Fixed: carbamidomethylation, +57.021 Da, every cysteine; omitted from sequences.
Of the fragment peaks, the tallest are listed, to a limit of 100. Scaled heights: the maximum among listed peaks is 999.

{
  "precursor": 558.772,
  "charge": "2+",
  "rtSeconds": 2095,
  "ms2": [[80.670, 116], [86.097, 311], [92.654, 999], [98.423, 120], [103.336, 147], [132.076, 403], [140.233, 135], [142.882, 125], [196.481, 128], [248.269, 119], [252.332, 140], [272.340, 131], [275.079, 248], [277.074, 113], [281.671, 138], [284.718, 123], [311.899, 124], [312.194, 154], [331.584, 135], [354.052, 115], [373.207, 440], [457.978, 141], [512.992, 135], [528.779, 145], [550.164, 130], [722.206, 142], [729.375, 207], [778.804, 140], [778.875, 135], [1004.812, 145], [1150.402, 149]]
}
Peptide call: NCLENLPEK
Estimated probability: 90%
Other contenders: none in contention
Formula: C46H77N13O17S; Calculated mass: 1115.5281 Da; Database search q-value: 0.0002; Neutral mass: 1115.529 Da; Stretches of unproven order: N1-C2, E4-L6, P7-K9
Peak labels: 86.097 = Imm-L/I, 275.079 = b2, 373.207 = y3, 729.375 = y6

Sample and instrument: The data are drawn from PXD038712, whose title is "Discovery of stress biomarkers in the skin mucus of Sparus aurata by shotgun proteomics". Sample organism: Sparus aurata. Conditions of this sample: material: skin mucus; treatment: hypoxia. Proteins were subjected to digestion with trypsin. The instrument was Q Exactive.